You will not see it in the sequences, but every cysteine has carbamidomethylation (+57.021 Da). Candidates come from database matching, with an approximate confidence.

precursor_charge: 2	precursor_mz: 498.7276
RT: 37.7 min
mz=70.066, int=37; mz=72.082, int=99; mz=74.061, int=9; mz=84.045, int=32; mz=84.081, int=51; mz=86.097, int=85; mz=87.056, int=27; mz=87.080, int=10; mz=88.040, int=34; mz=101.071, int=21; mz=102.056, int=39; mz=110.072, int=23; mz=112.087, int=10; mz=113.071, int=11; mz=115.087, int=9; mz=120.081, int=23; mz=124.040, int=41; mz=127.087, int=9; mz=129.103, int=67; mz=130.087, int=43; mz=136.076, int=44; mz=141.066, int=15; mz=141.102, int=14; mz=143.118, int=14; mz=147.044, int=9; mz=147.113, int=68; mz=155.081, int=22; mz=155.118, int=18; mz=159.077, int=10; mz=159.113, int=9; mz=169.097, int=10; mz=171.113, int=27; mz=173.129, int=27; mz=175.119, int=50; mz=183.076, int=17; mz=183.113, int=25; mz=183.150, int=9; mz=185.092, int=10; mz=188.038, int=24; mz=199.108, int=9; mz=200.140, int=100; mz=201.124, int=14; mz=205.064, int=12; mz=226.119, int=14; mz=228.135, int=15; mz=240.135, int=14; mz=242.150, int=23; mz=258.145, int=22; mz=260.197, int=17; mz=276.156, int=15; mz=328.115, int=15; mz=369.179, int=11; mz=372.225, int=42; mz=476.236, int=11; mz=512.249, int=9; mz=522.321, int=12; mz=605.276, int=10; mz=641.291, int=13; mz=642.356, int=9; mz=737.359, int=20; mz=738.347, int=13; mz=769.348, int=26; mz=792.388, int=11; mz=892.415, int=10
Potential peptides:
1) GM[+15.9949]DFSAPGAK - good
Mods: oxidation on M2 | Elemental formula: C42H65N11O15S | Theoretical neutral mass: 995.4382 Da | Mass error: +2.4 ppm | Bonds covered: 3 of 9 | From protein: RNA helicase (C24H12.4, O17157) | Position in protein: 594-603 | Observed mass: 995.441 Da | Stretches of unproven order: G1-M2, D3-A6, P7-A9
Ion assignments:
70.07  immonium P
84.08  immonium K-NH3
88.04  immonium D
120.08  immonium F
129.10  y1-H2O
130.09  y1-NH3
141.07  b2-CH4SO
147.11  y1
200.14  y2-H2O
201.12  y2-NH3
205.06  b2
258.15  y3-NH3
372.23  y4
792.39  y8

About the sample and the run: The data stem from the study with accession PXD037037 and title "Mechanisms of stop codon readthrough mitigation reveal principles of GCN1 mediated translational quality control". Organisms in this study: Caenorhabditis elegans and Homo sapiens. Protein digestion was performed with trypsin. The spectra come from Q Exactive HF, and fragmentation was by HCD.